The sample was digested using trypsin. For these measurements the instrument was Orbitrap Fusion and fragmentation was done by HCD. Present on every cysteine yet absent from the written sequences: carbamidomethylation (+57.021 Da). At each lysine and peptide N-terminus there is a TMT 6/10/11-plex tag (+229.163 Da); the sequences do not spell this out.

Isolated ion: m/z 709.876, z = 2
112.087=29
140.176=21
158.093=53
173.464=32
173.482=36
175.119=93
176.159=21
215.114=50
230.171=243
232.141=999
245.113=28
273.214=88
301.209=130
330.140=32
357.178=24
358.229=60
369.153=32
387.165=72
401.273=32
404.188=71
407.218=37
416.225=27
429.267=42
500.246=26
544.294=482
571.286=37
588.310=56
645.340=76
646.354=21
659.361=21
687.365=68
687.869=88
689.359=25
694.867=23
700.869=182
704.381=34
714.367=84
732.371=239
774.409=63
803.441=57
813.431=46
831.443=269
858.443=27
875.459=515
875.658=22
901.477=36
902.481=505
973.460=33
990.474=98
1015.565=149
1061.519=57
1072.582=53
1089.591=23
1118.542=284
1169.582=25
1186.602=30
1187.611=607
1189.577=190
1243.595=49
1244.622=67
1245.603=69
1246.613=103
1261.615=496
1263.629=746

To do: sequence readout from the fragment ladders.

The precursor sits at m/z 709.876 with charge 2+, so the neutral mass is 1417.737 Da.

y series, read from the C-terminus, starting from water plus a proton (19.018):
y1 175.119: +156.101 = R
y2 232.141: +57.022 = G
y4 404.188: +172.047 = a gap that fits D + G (order open)
y6 588.310: +184.122 = a gap that fits A + L/I (order open)
y 774.409: +186.099 = a gap that fits W, or S + V (order open)
y 875.459: +101.050 = T
y 990.474: +115.015 = D
y 1061.519: +71.045 = A
y 1118.542: +57.023 = G
MH+ exceeds the last y ion by 300.20, corresponding to A with the terminal +229.16

Series: b; read from: N-terminus; start: a proton (1.007):
b1 301.209: +300.202 = A with the terminal +229.16
b2 358.229: +57.020 = G
b3 429.267: +71.038 = A
b4 544.294: +115.027 = D
b5 645.340: +101.046 = T
b6 732.371: +87.031 = S
b7 831.443: +99.072 = V
b8 902.481: +71.038 = A
b9 1015.565: +113.084 = L/I
b10 1072.582: +57.017 = G
b11 1187.611: +115.029 = D
b12 1244.622: +57.011 = G
(MH+ - H2O) less the final b ion: 156.11 = R

matched_peptide = AGADTSVAIGDGR; calculated_mass = 1417.736 Da. Caveat: nothing in these steps tells L from I.

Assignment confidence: confident
Matched peaks:
232.141: y2
1187.611: b11
875.459: y9
902.481: b8
544.294: b4
1118.542: y12
831.443: b7
230.171: cleaved tag
732.371: b6
700.869: prec-H2O++
1015.565: b9
301.209: b1
990.474: y10
175.119: y1
273.214: a1
714.367: b6-H2O
645.340: b5
387.165: y4-NH3
404.188: y4
1244.622: b12
774.409: y8
358.229: b2
1061.519: y11
803.441: a7
588.310: y6
158.093: y1-NH3
1072.582: b10
215.114: y2-NH3
813.431: b7-H2O
429.267: b3
571.286: y6-NH3
704.381: a6
973.460: y10-NH3
401.273: a3
330.140: y3-NH3
112.087: imm. R-NH3
500.246: y5-NH3
357.178: AIGD internal